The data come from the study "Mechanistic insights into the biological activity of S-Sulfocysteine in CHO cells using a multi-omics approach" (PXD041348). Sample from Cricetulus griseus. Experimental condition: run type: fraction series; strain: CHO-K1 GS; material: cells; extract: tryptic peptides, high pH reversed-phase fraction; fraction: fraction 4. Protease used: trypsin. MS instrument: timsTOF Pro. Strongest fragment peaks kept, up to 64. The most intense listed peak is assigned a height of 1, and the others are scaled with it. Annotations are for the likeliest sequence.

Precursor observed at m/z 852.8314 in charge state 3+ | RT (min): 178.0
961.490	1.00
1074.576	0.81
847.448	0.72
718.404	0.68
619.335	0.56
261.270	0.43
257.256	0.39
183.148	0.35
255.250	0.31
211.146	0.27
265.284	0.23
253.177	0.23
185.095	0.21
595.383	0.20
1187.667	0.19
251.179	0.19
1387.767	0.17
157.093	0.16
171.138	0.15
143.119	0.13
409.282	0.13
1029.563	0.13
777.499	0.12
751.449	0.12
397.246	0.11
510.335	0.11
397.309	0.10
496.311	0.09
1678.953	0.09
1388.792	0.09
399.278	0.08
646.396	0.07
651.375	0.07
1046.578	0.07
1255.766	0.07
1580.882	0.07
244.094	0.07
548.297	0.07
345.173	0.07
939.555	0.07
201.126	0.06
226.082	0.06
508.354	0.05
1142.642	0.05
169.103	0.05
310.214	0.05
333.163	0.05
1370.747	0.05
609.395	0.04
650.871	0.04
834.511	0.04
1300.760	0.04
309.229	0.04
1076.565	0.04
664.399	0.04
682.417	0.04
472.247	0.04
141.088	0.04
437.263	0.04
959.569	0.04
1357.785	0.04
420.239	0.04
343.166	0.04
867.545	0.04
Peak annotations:
int. EN-H2O: 226.082
int. EN: 244.094
int. PLV: 310.214
int. SPLV: 397.246
int. PLVV: 409.282
b1: 420.239
b2: 548.297
int. PLVVVS: 595.383
b3: 619.335
b4: 718.404
b5: 847.448
y10: 959.569
b6: 961.490
a7: 1046.578
b7: 1074.576
b8: 1187.667
b9: 1300.760
b10-NH3: 1370.747
b10: 1387.767
b12-NH3: 1580.882
b13-H2O: 1678.953
Candidate peptides:
#1 (+304.21)-DQAVENILLSPLVVVSSLGLVS - 99%
Modifications: a TMTpro tag on the N-terminus | Calculated monoisotopic mass: 2555.4747 Da | Matched intensity: 51% | Source protein: Serpin H1 (A0A8C2N2D8) | Protein positions: 60-81 | Protein's organism: Cricetulus griseus | Measured neutral mass: 2555.472 Da | Termini: one end was not made by the enzyme | Stretches of unproven order: P11-L12, V13-S22